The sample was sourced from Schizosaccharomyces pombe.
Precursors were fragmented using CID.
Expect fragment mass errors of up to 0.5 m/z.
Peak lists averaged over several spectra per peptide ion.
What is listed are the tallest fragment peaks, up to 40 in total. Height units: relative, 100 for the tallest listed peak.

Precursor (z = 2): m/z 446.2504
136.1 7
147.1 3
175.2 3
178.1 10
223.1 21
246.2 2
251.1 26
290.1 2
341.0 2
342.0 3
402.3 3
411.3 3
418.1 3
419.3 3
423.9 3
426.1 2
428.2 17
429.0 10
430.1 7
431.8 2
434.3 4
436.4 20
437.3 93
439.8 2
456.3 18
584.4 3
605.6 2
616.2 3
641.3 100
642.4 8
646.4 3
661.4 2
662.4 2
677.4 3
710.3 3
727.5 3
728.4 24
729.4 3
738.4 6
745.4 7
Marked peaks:
147.1,y1
246.2,y2
456.3,y4
584.4,y5
641.3,y6
728.4,y7
251.1,b2
646.4,b6
745.4,b7
290.1,b3-H2O
418.1,b4-H2O
727.5,b7-H2O
223.1,a2
437.3,p-H2O 2+
642.4,y6 M+1
729.4,y7 M+1
Peptide: YSGQPIVK
ID confidence: 0.99
PTMs: none; Formula: C41H66N10O12; Calculated monoisotopic mass: 890.4862 Da; Share of listed intensity explained: 72%; Cleavages seen: 6 of 7; Protein match: Uncharacterized mitochondrial carrier C1682.09c (SPCC1682.09c, O74439); Protein positions: 92-99; Species: Schizosaccharomyces pombe